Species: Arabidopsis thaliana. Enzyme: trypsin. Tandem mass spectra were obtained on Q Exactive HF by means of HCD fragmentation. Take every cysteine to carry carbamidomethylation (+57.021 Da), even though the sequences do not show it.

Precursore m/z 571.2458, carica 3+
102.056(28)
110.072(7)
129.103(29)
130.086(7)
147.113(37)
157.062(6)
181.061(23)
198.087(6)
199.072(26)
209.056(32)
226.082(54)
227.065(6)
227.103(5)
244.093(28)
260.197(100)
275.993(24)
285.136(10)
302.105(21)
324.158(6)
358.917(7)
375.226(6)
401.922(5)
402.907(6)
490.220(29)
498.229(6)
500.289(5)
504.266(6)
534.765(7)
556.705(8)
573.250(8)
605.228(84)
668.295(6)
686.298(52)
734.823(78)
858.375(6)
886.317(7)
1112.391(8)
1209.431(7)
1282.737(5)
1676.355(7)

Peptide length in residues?
Residue count: 14.

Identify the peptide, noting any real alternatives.
1) ENPPESCQEHEDIK, probability 99%

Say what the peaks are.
{"102.06": "a1", "110.07": "imm H", "129.10": "y1-H2O", "130.09": "y1-NH3", "147.11": "y1", "226.08": "b2-H2O", "227.07": "b2-NH3", "227.10": "internal PE", "244.09": "b2", "260.20": "y2", "324.16": "internal PPE", "375.23": "y3", "490.22": "y12(3+)", "504.27": "y4", "573.25": "y9(2+)", "686.30": "y11(2+)", "734.82": "y12(2+)"}